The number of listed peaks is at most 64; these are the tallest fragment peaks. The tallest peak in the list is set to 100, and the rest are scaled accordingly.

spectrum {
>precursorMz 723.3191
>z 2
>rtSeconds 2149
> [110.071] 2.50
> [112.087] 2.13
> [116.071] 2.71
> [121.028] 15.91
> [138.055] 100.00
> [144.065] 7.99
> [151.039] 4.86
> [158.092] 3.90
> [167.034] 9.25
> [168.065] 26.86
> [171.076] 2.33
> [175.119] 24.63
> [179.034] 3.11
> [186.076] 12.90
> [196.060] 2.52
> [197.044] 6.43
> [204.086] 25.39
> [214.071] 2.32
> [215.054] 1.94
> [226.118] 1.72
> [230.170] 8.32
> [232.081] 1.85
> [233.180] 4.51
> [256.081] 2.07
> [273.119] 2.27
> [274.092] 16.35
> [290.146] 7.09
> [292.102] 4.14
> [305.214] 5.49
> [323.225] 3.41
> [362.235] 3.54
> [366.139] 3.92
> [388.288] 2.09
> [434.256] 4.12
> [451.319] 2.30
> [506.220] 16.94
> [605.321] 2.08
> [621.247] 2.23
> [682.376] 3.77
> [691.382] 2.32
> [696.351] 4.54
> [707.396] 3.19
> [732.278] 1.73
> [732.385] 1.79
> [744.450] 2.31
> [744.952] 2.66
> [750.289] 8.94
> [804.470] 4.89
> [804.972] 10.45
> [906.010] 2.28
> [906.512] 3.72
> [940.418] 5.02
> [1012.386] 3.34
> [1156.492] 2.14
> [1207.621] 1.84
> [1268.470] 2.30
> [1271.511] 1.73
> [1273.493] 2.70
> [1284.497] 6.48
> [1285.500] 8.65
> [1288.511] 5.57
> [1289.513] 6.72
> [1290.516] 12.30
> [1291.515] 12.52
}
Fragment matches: 175.119 y(1) +R | 290.146 y(2) +D | 506.220 y(4) +SE | 621.247 y(5) +D | 750.289 y(6) +E | 1012.386 y(8) +FD | 434.256 b(1) +[TMTpro]-E | 696.351 b(3) +FD | 940.418 b(5) +ED | 1156.492 b(7) +SE | 1271.511 b(8) +D | 158.092 y(1)-NH3 | 273.119 y(2)-NH3 | 732.278 y(6)-H2O | 112.087 imm. R-NH3 | 305.214 tag ion
Best match: [TMTpro]-EFDEDSEDR
Assignment confidence: 99%
Other candidates: none found
Modified residues: a TMTpro tag on the N-terminus; Molecular formula: C53[13C]7H89N13[15N]2O26; Mass error: -2.9 ppm; Explained intensity: 20%; Bond coverage: 6 of 8; Protein: Septin-9 (SEPTIN9, Q9UHD8); Order not fixed by the main ion series: F2-D3, S6-E7

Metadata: The sample is from Homo sapiens. The digest was prepared with trypsin. Instrument: Orbitrap Exploris 480, HCD.